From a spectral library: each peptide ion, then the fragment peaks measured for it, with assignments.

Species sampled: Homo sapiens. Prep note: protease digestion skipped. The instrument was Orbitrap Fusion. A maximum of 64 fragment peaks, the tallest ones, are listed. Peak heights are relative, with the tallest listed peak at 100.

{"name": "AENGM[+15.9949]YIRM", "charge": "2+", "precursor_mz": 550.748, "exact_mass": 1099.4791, "peakList": [[102.054, 19.74, "Imm-E"], [107.822, 2.36], [120.081, 8.23], [129.102, 10.18], [134.556, 4.69], [134.562, 3.44], [136.076, 8.21, "Imm-Y"], [142.549, 3.24], [146.687, 3.38], [153.574, 4.68], [155.082, 14.81], [162.812, 3.53], [173.092, 43.48, "a_2"], [173.438, 7.06], [173.447, 14.40], [183.732, 3.67], [197.128, 3.84], [201.087, 14.53, "b_2"], [215.139, 5.96], [231.098, 9.44], [299.063, 4.91], [306.161, 23.80, "y_2"], [316.315, 10.58], [316.338, 9.70], [413.750, 5.59], [419.245, 18.70, "y_3"], [421.102, 5.82], [421.142, 10.59], [421.178, 7.82], [421.259, 5.14], [451.267, 5.91], [511.147, 8.37], [540.606, 6.72], [565.092, 5.69], [574.161, 5.96], [582.307, 57.52, "y_4"], [588.223, 7.93], [597.251, 31.18], [665.345, 7.43, "y_5-CH4SO"], [667.277, 6.29], [680.284, 11.30], [722.367, 31.01, "y_6-CH4SO"], [732.349, 9.80], [744.285, 12.72], [786.365, 30.05, "y_6"], [796.348, 13.53], [819.382, 13.02], [836.411, 100.00, "y_7-CH4SO"], [878.635, 10.89], [878.742, 9.51], [900.408, 28.96, "y_7"], [952.500, 7.67], [976.427, 10.60], [1040.418, 8.98]]}
Confidence: near certain, 99%

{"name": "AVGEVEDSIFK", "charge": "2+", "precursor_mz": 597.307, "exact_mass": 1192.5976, "peakList": [[102.055, 3.50, "Imm-E"], [104.053, 9.15], [110.071, 9.48], [120.081, 7.97, "Imm-F"], [129.102, 13.57, "y_1-H2O"], [136.076, 7.09], [143.118, 69.38, "a_2"], [147.113, 5.51, "y_1"], [159.076, 5.28, "internal-GE-CO"], [159.092, 4.90], [165.054, 3.32], [170.060, 3.01], [171.113, 22.39, "b_2"], [173.439, 2.74], [181.109, 6.41], [182.081, 2.95], [187.072, 9.08, "internal-GE"], [201.124, 4.68, "internal-SI"], [209.104, 23.08], [216.101, 4.49], [228.135, 9.34, "b_3"], [229.119, 5.31, "internal-EV"], [244.093, 4.66], [276.171, 3.53, "y_2-H2O"], [286.139, 9.14, "internal-VGE"], [294.182, 21.85, "y_2"], [315.130, 4.01], [332.109, 2.87, "internal-EDS"], [338.162, 15.45], [344.145, 6.16, "internal-VED"], [356.172, 19.21], [413.168, 3.05], [427.183, 3.39], [431.179, 4.10, "internal-VEDS"], [441.262, 4.28], [469.257, 8.95], [486.283, 4.14], [487.228, 10.36], [494.297, 14.79, "y_4"], [566.783, 5.17], [599.233, 4.96], [605.329, 13.68], [609.325, 13.20, "y_5"], [617.240, 7.31], [620.352, 5.37], [627.189, 6.20], [650.288, 10.82], [712.316, 4.57], [720.358, 2.67, "y_6-H2O"], [721.365, 9.68], [730.330, 2.33], [738.368, 26.56, "y_6"], [749.355, 17.48], [837.439, 35.82, "y_7"], [852.406, 16.53], [877.390, 2.21], [878.432, 8.29], [880.401, 19.26], [966.480, 6.27, "y_8"], [983.445, 3.85], [1005.490, 6.05, "y_9-H2O"], [1007.484, 4.75], [1011.438, 2.42], [1023.501, 100.00, "y_9"]]}
Confidence: near certain, 99%

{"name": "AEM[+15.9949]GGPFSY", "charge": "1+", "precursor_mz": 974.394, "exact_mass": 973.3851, "peakList": [[155.081, 17.16], [173.445, 25.42], [195.077, 8.20], [201.087, 15.95, "b_2"], [205.064, 31.37], [212.103, 19.62, "internal-GGP"], [213.087, 7.21], [217.134, 100.00], [235.108, 19.07], [245.129, 63.53], [251.103, 6.56, "y_2-H2O"], [259.075, 8.34], [262.086, 23.54, "internal-M[+15.9949]GG"], [262.155, 10.68], [269.112, 19.86, "y_2"], [277.086, 15.48], [287.070, 7.63], [302.150, 19.40, "internal-GPF"], [309.120, 5.52], [314.150, 17.87, "internal-PFS-H2O"], [315.131, 7.65], [316.097, 12.15], [330.112, 6.97], [331.177, 30.30], [332.160, 50.49, "internal-PFS"], [333.123, 9.45], [348.123, 9.58, "b_3"], [359.172, 8.73, "internal-GGPF"], [361.188, 8.86], [362.102, 8.88], [364.132, 10.22], [370.173, 11.98], [373.118, 32.13], [380.158, 8.11], [389.182, 14.62, "internal-GPFS"], [391.129, 5.09, "internal-EM[+15.9949]GG"], [398.168, 53.96, "y_3-H2O"], [416.183, 11.67, "y_3"], [417.144, 4.74], [418.209, 7.63], [428.192, 7.68], [434.171, 10.25, "a_5"], [442.207, 16.93], [444.156, 8.13, "b_5-H2O"], [446.204, 12.60], [462.165, 22.79, "b_5"], [478.213, 9.83], [495.222, 46.95, "y_4-H2O"], [506.206, 7.43], [511.231, 6.96], [513.235, 67.87, "y_4"], [552.246, 6.22, "y_5-H2O"], [564.212, 21.74], [570.258, 12.56, "y_5"], [589.245, 9.61], [609.269, 5.46, "y_6-H2O"], [614.294, 12.38], [624.278, 11.77], [642.287, 31.57, "b_7-CH4SO"], [678.292, 4.77], [711.312, 8.29], [729.319, 18.04, "b_8-CH4SO"], [874.846, 6.39], [874.948, 5.75]]}
Confidence: near certain, 99%

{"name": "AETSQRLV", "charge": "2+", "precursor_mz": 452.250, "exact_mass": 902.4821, "peakList": [[102.055, 19.29, "Imm-E"], [118.086, 2.19, "y_1"], [129.102, 14.61], [130.087, 4.48], [143.118, 12.52], [147.113, 4.03], [155.082, 13.90], [161.092, 2.09, "internal-TS-CO"], [171.077, 2.59, "internal-TS-H2O"], [171.113, 4.95], [173.092, 43.24, "a_2"], [173.445, 2.24], [175.119, 2.50], [189.088, 2.61, "internal-TS"], [201.087, 22.83, "b_2"], [201.134, 3.68], [213.087, 1.96], [216.098, 3.55, "internal-SQ"], [218.151, 2.88], [226.119, 2.00], [250.129, 2.15], [251.114, 2.45], [268.141, 4.64], [271.132, 3.30], [283.638, 1.85], [285.168, 1.91, "internal-QR"], [288.203, 2.73], [355.173, 3.34], [370.244, 3.69, "y_3-NH3"], [372.200, 4.26, "internal-SQR"], [387.272, 9.73, "y_3"], [420.228, 3.70], [456.221, 3.70], [473.247, 12.38, "internal-TSQR"], [485.284, 2.01, "internal-SQRL"], [498.304, 6.63, "y_4-NH3"], [503.294, 4.10], [513.261, 5.52], [515.331, 19.70, "y_4"], [532.327, 3.35], [548.322, 3.81], [558.337, 2.63], [566.267, 3.11], [567.326, 2.48], [584.282, 4.07], [584.353, 1.96, "y_5-H2O"], [585.329, 4.54], [602.363, 54.69, "y_5"], [604.343, 10.16], [657.433, 4.44], [659.386, 8.06], [660.421, 4.42], [667.391, 1.87], [669.370, 2.57], [673.329, 3.85, "b_6"], [685.398, 6.04, "y_6-H2O"], [686.386, 2.00, "y_6-NH3"], [703.411, 100.00, "y_6"], [713.396, 5.94], [728.467, 2.13], [732.443, 4.63], [796.432, 2.16], [814.440, 10.63, "y_7-H2O"], [832.451, 6.62, "y_7"]]}
Confidence: near certain, 99%

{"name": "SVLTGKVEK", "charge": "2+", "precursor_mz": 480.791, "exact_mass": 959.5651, "peakList": [[110.071, 6.22], [114.091, 5.92], [129.103, 26.17, "y_1-H2O"], [130.087, 6.08, "y_1-NH3"], [147.113, 8.36, "y_1"], [159.113, 100.00, "a_2"], [173.440, 2.63], [175.119, 2.06], [185.166, 2.17], [186.124, 15.70, "internal-GK"], [187.108, 30.98, "b_2"], [187.145, 4.03, "internal-LT-CO"], [211.119, 2.27], [215.139, 5.58, "internal-LT"], [240.134, 2.80], [258.145, 5.65, "y_2-H2O"], [260.197, 2.29], [267.182, 2.62], [276.156, 5.51, "y_2"], [283.104, 2.09], [285.193, 2.14, "internal-GKV"], [285.228, 3.15], [287.172, 9.91, "internal-TGK"], [297.156, 2.15], [300.192, 3.03, "b_3"], [301.130, 1.97], [357.214, 1.79, "y_3-H2O"], [368.230, 6.85], [375.224, 12.30, "y_3"], [378.735, 2.14, "y_7-H2O++"], [382.245, 2.52], [386.240, 12.89, "internal-TGKV"], [387.740, 6.17, "y_7++"], [396.226, 2.08], [400.256, 7.23, "internal-LTGK"], [414.238, 3.62, "internal-GKVE"], [471.328, 3.19], [472.289, 4.11], [499.325, 20.41], [503.319, 3.80, "y_4"], [509.282, 2.25], [515.283, 10.47], [533.295, 2.03], [542.330, 2.50, "y_5-H2O"], [545.255, 1.98], [547.285, 2.73], [560.342, 27.98, "y_5"], [610.356, 3.11], [628.368, 13.60], [643.370, 5.41], [646.380, 1.91], [661.390, 74.61, "y_6"], [671.375, 5.11], [685.424, 2.72, "b_7"], [689.341, 3.39], [702.414, 3.49], [726.390, 4.52], [733.362, 5.21], [756.462, 11.90, "y_7-H2O"], [774.474, 86.04, "y_7"], [790.387, 1.72], [831.424, 1.90], [831.460, 5.63], [960.502, 28.03]]}
Confidence: near certain, 99%

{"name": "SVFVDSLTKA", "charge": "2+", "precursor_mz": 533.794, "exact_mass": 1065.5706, "peakList": [[114.091, 6.06], [120.081, 45.68, "Imm-F"], [129.103, 20.24], [159.113, 100.00, "a_2"], [173.129, 1.61], [187.108, 24.78, "b_2"], [201.124, 4.84, "y_2-NH3"], [203.067, 2.99, "internal-DS"], [212.140, 3.39, "internal-TK-H2O"], [215.103, 1.97, "internal-VD"], [215.140, 1.87, "internal-LT"], [218.150, 14.73, "y_2"], [230.150, 19.48, "internal-TK"], [247.144, 11.66, "internal-VF"], [284.124, 2.79, "internal-VDS-H2O"], [284.161, 1.82], [289.155, 3.77], [298.140, 7.75, "internal-DSL-H2O"], [302.136, 4.20, "internal-VDS"], [302.171, 3.42, "y_3-NH3"], [315.207, 1.46], [316.150, 5.18, "internal-DSL"], [319.198, 16.60, "y_3"], [330.182, 1.55], [334.177, 8.41, "b_3"], [362.172, 8.32, "internal-FVD"], [369.214, 1.71], [381.178, 1.35], [397.209, 2.79], [399.188, 6.24], [412.256, 1.65], [415.219, 1.54, "internal-VDSL"], [417.199, 9.98, "internal-DSLT"], [421.209, 1.46], [431.194, 7.43], [432.282, 4.48, "y_4"], [437.291, 35.25], [445.210, 2.58], [449.204, 8.69, "internal-FVDS"], [463.219, 3.40], [480.246, 1.61], [498.257, 3.56], [501.304, 1.84, "y_5-H2O"], [516.279, 3.71], [517.267, 1.56], [519.315, 13.96, "y_5"], [527.285, 2.03], [544.277, 3.48], [546.257, 2.58], [562.288, 3.39], [616.331, 5.15, "y_6-H2O"], [627.315, 1.40], [634.342, 36.01, "y_6"], [645.325, 3.37], [663.336, 4.73], [692.400, 1.35], [715.401, 1.98, "y_7-H2O"], [733.411, 22.29, "y_7"], [773.420, 2.08], [791.430, 1.45], [803.433, 1.64], [809.443, 1.79], [862.469, 5.01, "y_8-H2O"], [880.479, 45.43, "y_8"]]}
Confidence: near certain, 99%